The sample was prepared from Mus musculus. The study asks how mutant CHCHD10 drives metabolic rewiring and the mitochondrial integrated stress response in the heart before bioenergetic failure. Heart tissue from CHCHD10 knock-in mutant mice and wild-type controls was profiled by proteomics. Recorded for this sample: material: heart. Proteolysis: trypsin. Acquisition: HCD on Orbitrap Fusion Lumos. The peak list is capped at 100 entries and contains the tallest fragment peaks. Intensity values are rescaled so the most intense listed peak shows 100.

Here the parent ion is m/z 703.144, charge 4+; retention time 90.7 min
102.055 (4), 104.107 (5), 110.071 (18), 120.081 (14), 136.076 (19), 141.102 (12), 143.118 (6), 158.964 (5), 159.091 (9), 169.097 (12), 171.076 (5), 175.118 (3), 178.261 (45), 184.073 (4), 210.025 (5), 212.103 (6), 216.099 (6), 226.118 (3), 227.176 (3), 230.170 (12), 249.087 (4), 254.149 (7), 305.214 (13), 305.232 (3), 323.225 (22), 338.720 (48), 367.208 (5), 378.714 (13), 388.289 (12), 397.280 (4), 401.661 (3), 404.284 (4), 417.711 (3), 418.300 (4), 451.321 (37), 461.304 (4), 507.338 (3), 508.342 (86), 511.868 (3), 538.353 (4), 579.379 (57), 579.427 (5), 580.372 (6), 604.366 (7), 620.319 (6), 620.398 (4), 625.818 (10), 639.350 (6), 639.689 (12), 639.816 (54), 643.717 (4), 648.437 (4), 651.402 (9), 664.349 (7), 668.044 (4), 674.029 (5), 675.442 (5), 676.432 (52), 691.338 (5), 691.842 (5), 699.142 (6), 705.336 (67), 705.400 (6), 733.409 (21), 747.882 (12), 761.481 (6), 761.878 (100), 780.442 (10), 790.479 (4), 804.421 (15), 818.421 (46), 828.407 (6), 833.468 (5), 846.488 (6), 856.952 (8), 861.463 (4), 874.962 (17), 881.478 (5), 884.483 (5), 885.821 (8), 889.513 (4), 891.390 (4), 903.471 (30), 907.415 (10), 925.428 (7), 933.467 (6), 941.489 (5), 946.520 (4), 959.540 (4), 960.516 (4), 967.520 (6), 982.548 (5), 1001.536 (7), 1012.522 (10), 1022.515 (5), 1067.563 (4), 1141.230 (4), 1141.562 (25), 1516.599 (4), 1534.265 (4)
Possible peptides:
1. LARDEGWLAEHMLILGITNPAGK[+304.2071] (99%)
Calculated monoisotopic mass: 2808.5281 Da
Explained intensity: 60%
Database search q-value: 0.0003
Protein match: Phosphoenolpyruvate carboxykinase [GTP], mitochondrial (Pck2, Q8BH04)
Organism: Mus musculus
Residues whose order the peaks leave open: L1-W7, I17-T18
Peak identities: 761.878 = b13^2, 508.342 = y2, 705.336 = b12^2, 579.379 = y3, 639.816 = b11^2, 676.432 = y4, 338.720 = y4^2, 818.421 = b14^2, 451.321 = y1, 903.471 = b16^2, 1141.562 = b10, 110.071 = imm. H, 874.962 = b15^2, 305.214 = intact tag, 141.102 = int PA-CO, 169.097 = int PA, 1012.522 = b9, 159.091 = imm. W, 1001.536 = b18-H2O^2, 216.099 = int TN, 212.103 = int NP, 828.407 = b7, 941.489 = b8, 674.029 = b18^3, 790.479 = y5, 1067.563 = b19^2, 102.055 = imm. E, 397.280 = int LILG, 226.118 = int PAG, 227.176 = int LI